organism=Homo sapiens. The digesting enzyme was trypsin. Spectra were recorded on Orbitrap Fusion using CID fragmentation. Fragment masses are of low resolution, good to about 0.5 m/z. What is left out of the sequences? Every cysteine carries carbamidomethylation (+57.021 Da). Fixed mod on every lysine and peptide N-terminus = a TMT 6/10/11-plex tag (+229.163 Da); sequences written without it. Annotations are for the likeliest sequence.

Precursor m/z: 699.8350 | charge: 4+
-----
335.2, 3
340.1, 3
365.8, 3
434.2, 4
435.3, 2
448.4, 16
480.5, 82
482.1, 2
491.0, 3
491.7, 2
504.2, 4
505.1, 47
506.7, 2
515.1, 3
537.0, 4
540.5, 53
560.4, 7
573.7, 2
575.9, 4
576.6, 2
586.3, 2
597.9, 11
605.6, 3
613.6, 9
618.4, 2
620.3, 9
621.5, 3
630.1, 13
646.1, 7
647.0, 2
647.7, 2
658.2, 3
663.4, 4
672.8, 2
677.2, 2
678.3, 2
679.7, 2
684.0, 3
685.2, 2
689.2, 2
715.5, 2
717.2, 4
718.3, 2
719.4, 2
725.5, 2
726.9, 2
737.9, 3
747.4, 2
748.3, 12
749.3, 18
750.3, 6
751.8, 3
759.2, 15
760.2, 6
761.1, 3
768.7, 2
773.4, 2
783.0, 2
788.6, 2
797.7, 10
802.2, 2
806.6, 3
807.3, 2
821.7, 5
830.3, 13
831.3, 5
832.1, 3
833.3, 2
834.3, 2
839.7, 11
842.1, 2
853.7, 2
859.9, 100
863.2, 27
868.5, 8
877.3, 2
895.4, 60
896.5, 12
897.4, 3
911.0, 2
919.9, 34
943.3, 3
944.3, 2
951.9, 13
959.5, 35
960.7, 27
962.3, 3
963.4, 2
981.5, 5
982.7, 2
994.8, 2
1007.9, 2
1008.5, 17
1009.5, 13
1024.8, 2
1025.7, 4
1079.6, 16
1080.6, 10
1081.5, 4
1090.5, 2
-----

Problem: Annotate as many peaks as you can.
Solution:
335.2  y2
434.2  y3
620.3  y4
749.3  y5
959.5  y7
480.5  y7++
951.9  y15++
748.3  b5
895.4  b6
448.4  b6++
1008.5  b7
1079.6  b8
540.5  b8++
797.7  b12++
863.2  b13++
621.5  y4 M+1
750.3  y5 M+1
896.5  b6 M+1
960.7  y7 M+1
1009.5  b7 M+1
1080.6  b8 M+1

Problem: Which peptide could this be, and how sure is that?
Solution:
* CGETAFIAPQCEMIPIEWVCR, probability 99%